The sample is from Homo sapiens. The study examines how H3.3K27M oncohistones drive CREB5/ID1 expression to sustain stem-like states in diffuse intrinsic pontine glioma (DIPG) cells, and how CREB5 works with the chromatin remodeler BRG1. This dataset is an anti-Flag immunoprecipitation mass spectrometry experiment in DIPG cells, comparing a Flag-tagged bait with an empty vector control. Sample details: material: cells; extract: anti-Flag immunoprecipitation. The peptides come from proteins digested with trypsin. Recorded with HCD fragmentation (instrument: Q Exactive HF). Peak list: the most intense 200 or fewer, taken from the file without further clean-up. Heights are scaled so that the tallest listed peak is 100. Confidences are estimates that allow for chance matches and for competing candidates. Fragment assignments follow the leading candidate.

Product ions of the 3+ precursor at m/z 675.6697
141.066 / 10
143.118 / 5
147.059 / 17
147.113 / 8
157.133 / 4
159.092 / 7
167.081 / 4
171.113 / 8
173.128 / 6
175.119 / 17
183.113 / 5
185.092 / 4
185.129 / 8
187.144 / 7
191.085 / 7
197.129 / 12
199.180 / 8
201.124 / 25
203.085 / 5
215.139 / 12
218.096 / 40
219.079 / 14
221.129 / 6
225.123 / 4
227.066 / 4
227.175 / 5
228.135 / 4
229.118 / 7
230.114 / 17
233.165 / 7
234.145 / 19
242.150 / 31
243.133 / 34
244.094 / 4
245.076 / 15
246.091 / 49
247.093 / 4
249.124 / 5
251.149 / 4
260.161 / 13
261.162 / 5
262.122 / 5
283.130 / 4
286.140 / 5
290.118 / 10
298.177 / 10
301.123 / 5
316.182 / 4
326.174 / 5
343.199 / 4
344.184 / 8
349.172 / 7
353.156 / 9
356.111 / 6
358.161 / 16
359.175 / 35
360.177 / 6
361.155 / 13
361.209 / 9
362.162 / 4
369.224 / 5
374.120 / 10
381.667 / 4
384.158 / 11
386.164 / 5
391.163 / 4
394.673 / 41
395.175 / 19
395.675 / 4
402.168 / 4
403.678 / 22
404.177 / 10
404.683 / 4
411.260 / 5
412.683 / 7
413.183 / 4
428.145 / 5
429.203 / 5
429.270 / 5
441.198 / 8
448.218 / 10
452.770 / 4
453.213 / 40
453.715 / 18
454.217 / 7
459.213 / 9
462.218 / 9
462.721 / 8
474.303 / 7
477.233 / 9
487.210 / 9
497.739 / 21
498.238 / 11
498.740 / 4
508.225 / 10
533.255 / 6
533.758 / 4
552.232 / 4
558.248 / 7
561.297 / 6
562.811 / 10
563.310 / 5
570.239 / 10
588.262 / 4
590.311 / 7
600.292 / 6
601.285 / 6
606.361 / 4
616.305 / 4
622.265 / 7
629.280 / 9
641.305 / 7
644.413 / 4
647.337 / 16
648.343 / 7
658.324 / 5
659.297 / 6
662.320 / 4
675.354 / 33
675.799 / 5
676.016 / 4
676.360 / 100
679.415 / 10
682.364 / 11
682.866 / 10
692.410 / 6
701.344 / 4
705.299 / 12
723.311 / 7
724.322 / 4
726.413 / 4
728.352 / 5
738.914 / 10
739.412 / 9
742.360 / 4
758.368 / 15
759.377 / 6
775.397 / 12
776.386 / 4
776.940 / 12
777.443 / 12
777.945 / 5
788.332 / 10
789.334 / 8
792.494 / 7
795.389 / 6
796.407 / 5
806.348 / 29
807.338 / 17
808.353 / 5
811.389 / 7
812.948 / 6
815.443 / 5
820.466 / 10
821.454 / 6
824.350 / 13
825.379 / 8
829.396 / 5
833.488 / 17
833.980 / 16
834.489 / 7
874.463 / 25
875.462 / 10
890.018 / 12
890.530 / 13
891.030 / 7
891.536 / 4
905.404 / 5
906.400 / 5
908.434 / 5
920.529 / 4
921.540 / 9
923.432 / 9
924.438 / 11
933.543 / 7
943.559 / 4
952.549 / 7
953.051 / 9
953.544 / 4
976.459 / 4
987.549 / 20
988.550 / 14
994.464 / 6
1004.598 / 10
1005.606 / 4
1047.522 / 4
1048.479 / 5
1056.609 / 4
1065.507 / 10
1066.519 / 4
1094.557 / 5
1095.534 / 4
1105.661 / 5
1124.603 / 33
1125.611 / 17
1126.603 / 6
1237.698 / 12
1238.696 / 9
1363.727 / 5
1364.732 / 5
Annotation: 260.161 = y_2 +QL, 361.209 = y_3 +T, 219.079 = b_2 +M(+15.99)A, 290.118 = b_3 +A, 361.155 = b_4 +A, 508.225 = b_5 +F, 622.265 = b_6 +N, 723.311 = b_7 +T, 824.350 = b_8 +T, 923.432 = b_9 +V, 994.464 = b_10 +A, 1065.507 = b_11 +A, 242.150 = y_2-H2O, 243.133 = y_2-NH3, 343.199 = y_3-H2O, 344.184 = y_3-NH3, 701.344 = y_6-NH3, 829.396 = y_7-H2O, 705.299 = b_7-H2O, 806.348 = b_8-H2O, 807.338 = b_8-NH3, 976.459 = b_10-H2O, 1048.479 = b_11-NH3, 191.085 = a_2, 262.122 = a_3, 261.162 = y_2 13C, 362.162 = b_4 13C, 1066.519 = b_11 13C
Match: M(+15.99)AAAFNTTVAALEDELTQL (near certain, 99%)
Modified residues: oxidation on M1
Formula: C87H141N21O32S
Mass error: +5.0 ppm
Explained intensity: 15%
Backbone bonds with an ion: 12 of 18
From protein: COP9 signalosome complex subunit 1 (GPS1, Q13098)
Taxon: Homo sapiens
Observed mass: 2023.987 Da
Peptide ends: one end was not made by the enzyme